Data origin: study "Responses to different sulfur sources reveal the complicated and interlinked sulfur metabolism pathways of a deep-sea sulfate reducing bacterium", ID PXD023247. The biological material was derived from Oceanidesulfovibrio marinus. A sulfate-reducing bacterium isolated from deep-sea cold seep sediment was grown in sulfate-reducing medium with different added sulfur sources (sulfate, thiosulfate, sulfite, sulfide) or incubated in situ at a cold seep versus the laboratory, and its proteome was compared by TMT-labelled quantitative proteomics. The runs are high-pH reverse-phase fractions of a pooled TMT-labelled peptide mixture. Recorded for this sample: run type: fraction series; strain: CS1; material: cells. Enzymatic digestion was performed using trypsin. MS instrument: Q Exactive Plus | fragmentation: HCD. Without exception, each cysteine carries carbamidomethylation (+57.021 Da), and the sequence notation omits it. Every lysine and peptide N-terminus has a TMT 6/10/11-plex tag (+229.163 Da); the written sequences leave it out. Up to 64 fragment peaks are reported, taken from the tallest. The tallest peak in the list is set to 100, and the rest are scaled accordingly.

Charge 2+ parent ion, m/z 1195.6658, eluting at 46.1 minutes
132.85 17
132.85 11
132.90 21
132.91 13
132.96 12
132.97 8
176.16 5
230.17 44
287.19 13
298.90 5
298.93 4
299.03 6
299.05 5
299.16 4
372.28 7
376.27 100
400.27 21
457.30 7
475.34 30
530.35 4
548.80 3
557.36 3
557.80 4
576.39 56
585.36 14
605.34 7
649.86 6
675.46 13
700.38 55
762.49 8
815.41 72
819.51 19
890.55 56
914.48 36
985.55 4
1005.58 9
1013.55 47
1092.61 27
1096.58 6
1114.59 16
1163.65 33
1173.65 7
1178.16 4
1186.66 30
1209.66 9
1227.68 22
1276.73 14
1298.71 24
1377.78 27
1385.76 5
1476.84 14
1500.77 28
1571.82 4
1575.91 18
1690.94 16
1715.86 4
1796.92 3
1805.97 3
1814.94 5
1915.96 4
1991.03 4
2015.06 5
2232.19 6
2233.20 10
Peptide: GLGQDDVVTLASDAGSVTVK
ID confidence: 99%
Lower-ranked matches: n/a
Molecular formula: C97[13C]8H178N24[15N]2O36
Bond coverage: 19 of 19
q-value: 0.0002
Neutral mass: 2389.317 Da
Annotation: 376.27 -> y_1 | 475.34 -> y_2 | 576.39 -> y_3 | 675.46 -> y_4 | 762.49 -> y_5 | 819.51 -> y_6 | 890.55 -> y_7 | 1005.58 -> y_8 | 1092.61 -> y_9 | 1163.65 -> y_10 | 1276.73 -> y_11 | 1377.78 -> y_12 | 1476.84 -> y_13 | 1575.91 -> y_14 | 1690.94 -> y_15 | 1805.97 -> y_16 | 287.19 -> b_1 | 400.27 -> b_2 | 457.30 -> b_3 | 585.36 -> b_4 | 700.38 -> b_5 | 815.41 -> b_6 | 914.48 -> b_7 | 1013.55 -> b_8 | 1114.59 -> b_9 | 1227.68 -> b_10 | 1298.71 -> b_11 | 1385.76 -> b_12 | 1500.77 -> b_13 | 1571.82 -> b_14 | 1715.86 -> b_16 | 1814.94 -> b_17 | 1915.96 -> b_18 | 2015.06 -> b_19 | 1096.58 -> b_9-H2O | 1209.66 -> b_10-H2O | 1796.92 -> b_17-H2O | 372.28 -> a_2 | 557.36 -> a_4 | 985.55 -> a_8 | 1186.66 -> prec-H2O²⁺ | 230.17 -> intact tag